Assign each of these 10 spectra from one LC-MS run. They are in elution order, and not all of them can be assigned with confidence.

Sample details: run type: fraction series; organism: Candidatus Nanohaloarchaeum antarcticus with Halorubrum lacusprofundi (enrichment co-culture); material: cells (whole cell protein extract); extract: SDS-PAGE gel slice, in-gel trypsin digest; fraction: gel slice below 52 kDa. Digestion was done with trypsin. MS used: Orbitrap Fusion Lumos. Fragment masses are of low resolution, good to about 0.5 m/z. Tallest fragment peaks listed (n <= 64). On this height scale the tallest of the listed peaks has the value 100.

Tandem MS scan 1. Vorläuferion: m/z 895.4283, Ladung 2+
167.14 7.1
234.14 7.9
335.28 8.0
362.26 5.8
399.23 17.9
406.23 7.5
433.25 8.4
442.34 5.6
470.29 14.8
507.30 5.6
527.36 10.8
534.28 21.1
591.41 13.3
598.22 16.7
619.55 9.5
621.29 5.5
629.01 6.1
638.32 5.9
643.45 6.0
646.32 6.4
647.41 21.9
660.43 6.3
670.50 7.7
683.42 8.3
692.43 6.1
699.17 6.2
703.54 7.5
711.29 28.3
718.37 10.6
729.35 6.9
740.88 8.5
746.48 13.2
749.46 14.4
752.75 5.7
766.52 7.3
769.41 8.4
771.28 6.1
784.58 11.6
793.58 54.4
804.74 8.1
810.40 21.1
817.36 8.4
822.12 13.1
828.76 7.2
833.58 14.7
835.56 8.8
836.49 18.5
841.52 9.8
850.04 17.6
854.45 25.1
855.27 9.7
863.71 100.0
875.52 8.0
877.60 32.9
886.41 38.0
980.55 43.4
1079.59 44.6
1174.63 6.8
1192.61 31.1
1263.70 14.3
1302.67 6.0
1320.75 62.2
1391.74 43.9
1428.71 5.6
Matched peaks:
  362.26 y3
  433.25 y4
  534.28 y5
  591.41 y6
  692.43 y7
  749.46 y8
  836.49 y9
  980.55 y11
  1079.59 y12
  1192.61 y13
  1263.70 y14
  1320.75 y15
  1391.74 y16
  793.58 y18^2
  399.23 b3
  470.29 b4
  527.36 b5
  598.22 b6
  711.29 b7
  810.40 b8
  629.01 b14^2
  1428.71 b16
  875.52 y10-H2O
  1174.63 y13-H2O
  1302.67 y15-H2O
  784.58 y18-H2O^2
  442.34 a4
  683.42 a7
  886.41 p-H2O^2
Candidates, best first:
1) [Carbamidomethyl]-M[Oxidation]GHAGAIVSGSGTGTAQSK | uncertain
2) M[Oxidation]GH[Carbamidomethyl]AGAIVSGSGTGTAQSK | outside chance
The site of the modification is ambiguous.
Measured neutral mass: 1788.842 Da

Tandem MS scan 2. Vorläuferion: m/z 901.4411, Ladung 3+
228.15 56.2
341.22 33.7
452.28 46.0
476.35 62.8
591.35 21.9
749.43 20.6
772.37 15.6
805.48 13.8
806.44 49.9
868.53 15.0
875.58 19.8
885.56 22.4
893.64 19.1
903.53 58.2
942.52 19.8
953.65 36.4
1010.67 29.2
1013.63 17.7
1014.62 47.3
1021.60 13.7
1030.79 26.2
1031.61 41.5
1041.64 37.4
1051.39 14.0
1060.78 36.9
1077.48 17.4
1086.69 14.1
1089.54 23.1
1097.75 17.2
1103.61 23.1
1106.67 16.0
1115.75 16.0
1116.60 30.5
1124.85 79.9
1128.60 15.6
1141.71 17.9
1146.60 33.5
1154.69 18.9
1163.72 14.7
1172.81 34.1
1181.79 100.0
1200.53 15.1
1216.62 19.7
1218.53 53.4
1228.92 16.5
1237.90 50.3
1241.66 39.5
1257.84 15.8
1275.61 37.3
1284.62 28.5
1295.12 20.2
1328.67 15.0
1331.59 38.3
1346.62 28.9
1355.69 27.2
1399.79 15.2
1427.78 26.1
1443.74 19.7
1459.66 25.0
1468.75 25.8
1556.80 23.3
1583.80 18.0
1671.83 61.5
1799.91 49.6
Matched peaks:
  476.35 y4
  591.35 y5
  749.43 y7
  806.44 y8
  903.53 y9
  452.28 y9^2
  1031.61 y10
  1146.60 y11
  1275.61 y12
  875.58 y17^2
  1060.78 y20^2
  1124.85 y21^2
  1181.79 y22^2
  1237.90 y23^2
  1295.12 y24^2
  228.15 b2
  341.22 b3
  1010.67 b9
  1097.75 b10
  1154.69 b11
  1241.66 b12
  1427.78 b13
  1556.80 b14
  1671.83 b15
  1799.91 b16
  885.56 y9-H2O
  1013.63 y10-H2O
  1128.60 y11-H2O
  1443.74 y13-H2O
  953.65 y18^2 or b8
Candidates, best first:
1) LNIIEVDRGSGSWEDQPGGTN[Deamidated]SLTR | secure
Modifications: deamidation on N21; Theoretical neutral mass: 2701.2944 Da; Precursor mass error: +2.6 ppm; Measured neutral mass: 2701.301 Da

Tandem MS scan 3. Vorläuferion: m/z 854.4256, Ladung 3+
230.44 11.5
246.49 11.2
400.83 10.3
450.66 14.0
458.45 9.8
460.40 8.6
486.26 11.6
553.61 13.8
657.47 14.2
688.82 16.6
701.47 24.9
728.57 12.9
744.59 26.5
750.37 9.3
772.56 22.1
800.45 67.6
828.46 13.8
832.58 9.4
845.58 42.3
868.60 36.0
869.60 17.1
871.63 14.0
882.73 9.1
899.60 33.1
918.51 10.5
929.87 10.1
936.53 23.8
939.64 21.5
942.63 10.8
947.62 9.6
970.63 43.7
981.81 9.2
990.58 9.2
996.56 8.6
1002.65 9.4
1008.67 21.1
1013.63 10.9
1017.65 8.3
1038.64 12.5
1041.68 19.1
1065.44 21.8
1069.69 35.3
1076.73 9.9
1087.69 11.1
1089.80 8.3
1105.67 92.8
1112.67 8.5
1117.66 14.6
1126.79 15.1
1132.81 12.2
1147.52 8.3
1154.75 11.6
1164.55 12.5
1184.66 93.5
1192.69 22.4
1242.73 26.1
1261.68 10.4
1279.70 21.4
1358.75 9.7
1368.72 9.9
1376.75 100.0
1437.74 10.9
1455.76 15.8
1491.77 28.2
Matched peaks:
  460.40 y4
  744.59 y8
  845.58 y9
  1105.67 y11
  553.61 y11^2
  1192.69 y12
  1279.70 y13
  1376.75 y14
  688.82 y14^2
  1491.77 y15
  701.47 b7
  800.45 b8
  400.83 b8^2
  899.60 b9
  970.63 b10
  1069.69 b11
  1184.66 b12
  1368.72 b14
  1455.76 b15
  728.57 b15^2
  990.58 y10-H2O
  1087.69 y11-H2O
  1261.68 y13-H2O
  1358.75 y14-H2O
  942.63 a10
  1041.68 a11
  1008.67 y10 or y21^2
Candidates, best first:
1) DRGDTVGVVAVDPSSPYTGGAVLGDR at M+1 | secure
Modifications: none; Theoretical neutral mass: 2559.2565 Da; Measured neutral mass: 2560.255 Da (M+1 peak)

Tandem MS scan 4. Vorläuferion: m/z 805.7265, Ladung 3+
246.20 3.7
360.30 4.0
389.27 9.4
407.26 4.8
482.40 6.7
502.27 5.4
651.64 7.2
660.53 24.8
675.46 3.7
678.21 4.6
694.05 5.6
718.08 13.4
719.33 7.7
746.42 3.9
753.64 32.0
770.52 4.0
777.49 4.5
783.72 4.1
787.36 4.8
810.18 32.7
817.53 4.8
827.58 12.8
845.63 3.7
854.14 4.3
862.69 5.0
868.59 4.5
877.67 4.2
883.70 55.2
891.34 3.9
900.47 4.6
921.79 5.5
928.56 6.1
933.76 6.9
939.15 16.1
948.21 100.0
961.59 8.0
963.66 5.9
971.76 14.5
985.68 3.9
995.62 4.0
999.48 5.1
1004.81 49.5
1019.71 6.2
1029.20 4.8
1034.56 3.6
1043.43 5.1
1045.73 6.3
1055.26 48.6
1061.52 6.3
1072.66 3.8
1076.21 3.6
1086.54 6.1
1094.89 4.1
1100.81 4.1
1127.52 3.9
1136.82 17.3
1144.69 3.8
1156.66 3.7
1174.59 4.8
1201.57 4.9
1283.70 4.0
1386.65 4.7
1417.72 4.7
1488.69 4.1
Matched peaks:
  389.27 y3
  719.33 y6
  753.64 y13^2
  810.18 y14^2
  883.70 y15^2
  948.21 y16^2
  1004.81 y17^2
  1055.26 y18^2
  1136.82 y19^2
  407.26 b4
  817.53 y7-NH3
  1061.52 y9-NH3
  1417.72 y12-H2O
  502.27 b5-H2O
  660.53 b12-H2O^2
  718.08 b13-H2O^2 or y12^2
Candidates, best first:
1) AAYTIEFLADQ[Deamidated]LDEDRSSTLR | favoured
Measured neutral mass: 2414.158 Da

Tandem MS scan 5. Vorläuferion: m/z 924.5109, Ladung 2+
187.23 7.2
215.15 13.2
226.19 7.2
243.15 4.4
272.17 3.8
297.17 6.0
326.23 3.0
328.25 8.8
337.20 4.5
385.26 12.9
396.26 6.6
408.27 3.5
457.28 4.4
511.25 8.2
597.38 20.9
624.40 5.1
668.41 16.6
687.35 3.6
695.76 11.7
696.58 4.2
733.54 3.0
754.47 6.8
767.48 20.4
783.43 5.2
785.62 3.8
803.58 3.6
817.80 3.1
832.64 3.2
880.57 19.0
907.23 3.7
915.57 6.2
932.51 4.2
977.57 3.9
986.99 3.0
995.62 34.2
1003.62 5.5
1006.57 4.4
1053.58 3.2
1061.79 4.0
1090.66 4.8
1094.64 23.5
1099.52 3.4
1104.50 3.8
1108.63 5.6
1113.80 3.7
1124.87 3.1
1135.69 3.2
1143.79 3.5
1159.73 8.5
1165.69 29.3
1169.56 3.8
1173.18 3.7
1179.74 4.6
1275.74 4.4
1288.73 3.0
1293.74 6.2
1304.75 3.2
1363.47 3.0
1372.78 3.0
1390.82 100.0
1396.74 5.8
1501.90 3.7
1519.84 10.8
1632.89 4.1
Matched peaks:
  272.17 y2
  385.26 y3
  597.38 y5
  668.41 y6
  767.48 y7
  880.57 y8
  995.62 y9
  1094.64 y10
  1165.69 y11
  1293.74 y12
  1390.82 y13
  695.76 y13^2
  1519.84 y14
  1632.89 y15
  215.15 b2
  328.25 b3
  457.28 b4
  1179.74 b11
  977.57 y9-H2O
  1275.74 y12-H2O
  1372.78 y13-H2O
  1501.90 y14-H2O
  187.23 a2
Candidates, best first:
1) TLLEPQAVDIVAPDLPR at M+1 | probable
Modifications: none; Theoretical neutral mass: 1846.0200 Da; Measured neutral mass: 1847.007 Da (M+1 peak)

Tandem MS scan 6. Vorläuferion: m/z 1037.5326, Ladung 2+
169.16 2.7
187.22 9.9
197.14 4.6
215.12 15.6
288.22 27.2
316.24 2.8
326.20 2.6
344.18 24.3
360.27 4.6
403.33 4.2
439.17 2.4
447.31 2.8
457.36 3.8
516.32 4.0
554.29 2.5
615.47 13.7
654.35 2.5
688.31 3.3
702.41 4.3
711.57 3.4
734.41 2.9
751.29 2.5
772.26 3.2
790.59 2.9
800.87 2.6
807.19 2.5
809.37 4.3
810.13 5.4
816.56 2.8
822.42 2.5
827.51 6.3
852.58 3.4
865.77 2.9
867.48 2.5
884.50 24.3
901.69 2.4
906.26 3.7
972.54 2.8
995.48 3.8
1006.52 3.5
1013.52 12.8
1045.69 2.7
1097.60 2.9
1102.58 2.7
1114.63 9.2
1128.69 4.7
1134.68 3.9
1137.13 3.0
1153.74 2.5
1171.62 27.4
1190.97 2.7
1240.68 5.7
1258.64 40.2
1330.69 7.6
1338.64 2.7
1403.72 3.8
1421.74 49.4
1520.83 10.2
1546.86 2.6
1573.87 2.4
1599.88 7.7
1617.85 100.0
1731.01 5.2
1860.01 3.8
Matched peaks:
  288.22 y2
  403.33 y3
  516.32 y4
  615.47 y5
  827.51 y7
  884.50 y8
  1013.52 y9
  1114.63 y10
  1171.62 y11
  1258.64 y12
  1421.74 y13
  711.57 y13^2
  1520.83 y14
  1617.85 y15
  1731.01 y16
  1860.01 y17
  215.12 b2
  344.18 b3
  457.36 b4
  554.29 b5
  816.56 b7
  867.48 y8-NH3
  995.48 y9-H2O
  1097.60 y10-NH3
  1153.74 y11-H2O
  1240.68 y12-H2O
  1403.72 y13-H2O
  702.41 y13-H2O^2
  1599.88 y15-H2O
  197.14 b2-H2O
  326.20 b3-H2O
  439.17 b4-H2O
  187.22 a2
  316.24 a3
Candidates, best first:
1) TLELPVYSGTEGPDVIDIR | probable
Modifications: none; Theoretical neutral mass: 2073.0630 Da; Precursor mass error: -6.0 ppm; Measured neutral mass: 2073.051 Da

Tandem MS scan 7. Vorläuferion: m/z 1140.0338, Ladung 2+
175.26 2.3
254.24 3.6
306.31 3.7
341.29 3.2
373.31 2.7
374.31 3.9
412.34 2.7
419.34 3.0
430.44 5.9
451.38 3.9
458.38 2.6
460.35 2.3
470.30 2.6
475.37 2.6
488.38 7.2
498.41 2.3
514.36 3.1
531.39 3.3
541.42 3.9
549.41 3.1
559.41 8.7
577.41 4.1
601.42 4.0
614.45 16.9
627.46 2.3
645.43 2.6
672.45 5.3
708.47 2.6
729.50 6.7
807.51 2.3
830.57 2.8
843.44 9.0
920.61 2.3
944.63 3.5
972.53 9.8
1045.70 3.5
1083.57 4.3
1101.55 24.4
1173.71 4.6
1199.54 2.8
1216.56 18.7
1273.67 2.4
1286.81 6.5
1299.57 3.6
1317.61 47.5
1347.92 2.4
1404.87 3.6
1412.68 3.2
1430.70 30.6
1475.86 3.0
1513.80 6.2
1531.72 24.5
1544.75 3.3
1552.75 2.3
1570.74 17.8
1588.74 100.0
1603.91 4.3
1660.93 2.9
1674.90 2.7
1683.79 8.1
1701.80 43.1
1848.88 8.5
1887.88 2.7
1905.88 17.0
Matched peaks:
  175.26 y1
  451.38 y3
  614.45 y4
  843.44 y6
  972.53 y7
  1101.55 y8
  1216.56 y9
  1317.61 y10
  1430.70 y11
  1531.72 y12
  1588.74 y13
  1701.80 y14
  1848.88 y15
  1905.88 y16
  373.31 b4
  430.44 b5
  577.41 b6
  1083.57 y8-H2O
  1199.54 y9-NH3
  1299.57 y10-H2O
  1412.68 y11-H2O
  1513.80 y12-H2O
  1570.74 y13-H2O
  1683.79 y14-H2O
  1887.88 y16-H2O
  254.24 b3-H2O
  412.34 b5-H2O
  559.41 b6-H2O
  672.45 b7-H2O
  830.57 b9-H2O
  549.41 a6
Candidates, best first:
1) ASLTGFLGTLTDEENDYFER at M+1 | secure
Modifications: none; Theoretical neutral mass: 2277.0437 Da; Measured neutral mass: 2278.053 Da (M+1 peak)

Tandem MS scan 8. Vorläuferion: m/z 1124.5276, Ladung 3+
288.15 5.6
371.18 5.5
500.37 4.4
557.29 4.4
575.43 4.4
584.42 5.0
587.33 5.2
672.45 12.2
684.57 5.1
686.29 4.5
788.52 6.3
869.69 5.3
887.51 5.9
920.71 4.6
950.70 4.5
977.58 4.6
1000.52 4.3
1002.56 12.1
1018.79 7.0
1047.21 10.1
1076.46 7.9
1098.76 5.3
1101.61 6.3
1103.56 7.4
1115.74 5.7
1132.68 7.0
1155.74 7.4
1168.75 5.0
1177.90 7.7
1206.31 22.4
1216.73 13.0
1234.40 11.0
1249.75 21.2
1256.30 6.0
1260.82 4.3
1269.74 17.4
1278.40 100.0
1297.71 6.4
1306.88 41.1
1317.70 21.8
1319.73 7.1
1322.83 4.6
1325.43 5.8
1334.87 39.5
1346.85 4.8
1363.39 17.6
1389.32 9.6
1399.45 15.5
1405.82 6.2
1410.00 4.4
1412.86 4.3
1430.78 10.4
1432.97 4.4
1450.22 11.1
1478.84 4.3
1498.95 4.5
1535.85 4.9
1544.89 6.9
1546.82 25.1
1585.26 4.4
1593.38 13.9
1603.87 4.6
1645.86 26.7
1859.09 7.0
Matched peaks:
  672.45 y5
  684.57 y11^2
  920.71 y15^2
  1047.21 y18^2
  1177.90 y20^2
  1206.31 y21^2
  1249.75 y22^2
  1278.40 y23^2
  1334.87 y24^2
  1399.45 y25^2
  1535.85 y27^2
  1593.38 y28^2
  1168.75 y20-H2O^2
  557.29 b5-H2O
  686.29 b6-H2O
  1000.52 b10-H2O
Candidates, best first:
1) SVDD[Carbamidomethyl]TEIGSGTC[Carbamidomethyl]GPVTEELQSAFFDLVERR | outside chance
2) SVD[Carbamidomethyl]DTEIGSGTC[Carbamidomethyl]GPVTEELQSAFFDLVERR | outside chance
The site of the modification is ambiguous.
Measured neutral mass: 3370.561 Da

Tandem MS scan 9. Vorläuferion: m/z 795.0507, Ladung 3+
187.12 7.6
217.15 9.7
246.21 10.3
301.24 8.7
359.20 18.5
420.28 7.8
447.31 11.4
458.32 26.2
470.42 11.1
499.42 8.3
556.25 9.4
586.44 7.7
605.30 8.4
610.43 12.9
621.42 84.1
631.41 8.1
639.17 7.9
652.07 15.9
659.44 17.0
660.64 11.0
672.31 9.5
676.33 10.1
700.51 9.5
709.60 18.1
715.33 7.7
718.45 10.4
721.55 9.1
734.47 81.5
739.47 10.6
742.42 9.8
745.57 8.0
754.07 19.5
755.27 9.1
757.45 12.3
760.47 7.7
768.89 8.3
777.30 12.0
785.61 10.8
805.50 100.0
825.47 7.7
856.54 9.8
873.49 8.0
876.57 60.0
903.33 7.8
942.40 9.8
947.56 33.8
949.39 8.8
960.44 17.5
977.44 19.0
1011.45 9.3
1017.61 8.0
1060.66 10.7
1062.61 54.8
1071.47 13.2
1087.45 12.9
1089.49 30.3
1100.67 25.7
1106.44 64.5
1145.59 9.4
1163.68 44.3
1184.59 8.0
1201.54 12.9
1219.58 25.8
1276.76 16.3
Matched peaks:
  246.21 y2
  359.20 y3
  458.32 y4
  621.42 y5
  734.47 y6
  805.50 y7
  876.57 y8
  947.56 y9
  1062.61 y10
  1163.68 y11
  1276.76 y12
  639.17 y12^2
  187.12 b2
  301.24 b4
  676.33 b7
  977.44 b9
  1106.44 b10
  1219.58 b11
  610.43 b11^2
  718.45 b13^2
  754.07 b14^2
  960.44 b9-NH3
  1201.54 b11-H2O
  420.28 a5
  949.39 a9
  1089.49 b10-NH3 or y20-H2O^2
Candidates, best first:
1) DAGGFNNDWELTDAAALYVLAR at M+1 | secure
Modifications: none; Theoretical neutral mass: 2381.1288 Da; Measured neutral mass: 2382.130 Da (M+1 peak)

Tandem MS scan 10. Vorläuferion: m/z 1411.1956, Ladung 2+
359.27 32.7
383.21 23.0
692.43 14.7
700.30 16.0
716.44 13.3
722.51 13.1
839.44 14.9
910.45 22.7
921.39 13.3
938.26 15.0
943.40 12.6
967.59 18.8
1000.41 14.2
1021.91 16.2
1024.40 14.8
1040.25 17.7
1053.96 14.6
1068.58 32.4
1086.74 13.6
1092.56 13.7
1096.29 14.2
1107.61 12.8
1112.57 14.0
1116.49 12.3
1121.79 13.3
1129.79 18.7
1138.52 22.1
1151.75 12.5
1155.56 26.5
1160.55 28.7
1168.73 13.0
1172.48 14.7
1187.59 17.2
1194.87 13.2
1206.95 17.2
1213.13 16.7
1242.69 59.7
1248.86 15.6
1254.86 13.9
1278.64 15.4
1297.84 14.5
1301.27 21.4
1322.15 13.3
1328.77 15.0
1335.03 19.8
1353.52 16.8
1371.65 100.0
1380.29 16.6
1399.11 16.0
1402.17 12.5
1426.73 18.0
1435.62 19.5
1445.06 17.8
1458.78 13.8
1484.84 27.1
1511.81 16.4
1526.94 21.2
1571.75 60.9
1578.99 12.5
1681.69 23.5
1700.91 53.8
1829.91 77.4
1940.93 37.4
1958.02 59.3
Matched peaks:
  359.27 y3
  692.43 y6
  839.44 y7
  910.45 y8
  967.59 y9
  1068.58 y10
  1155.56 y11
  1242.69 y12
  1371.65 y13
  1484.84 y14
  1571.75 y15
  1700.91 y16
  1829.91 y17
  1958.02 y18
  1578.99 b14
  1138.52 y11-NH3
  1940.93 y18-NH3
  722.51 a7
  1092.56 a10
Candidates, best first:
1) FGYPTIALQEESIESSTGAFFADLAR at M+1 | secure
Modifications: none; Theoretical neutral mass: 2819.3654 Da; Measured neutral mass: 2820.377 Da (M+1 peak)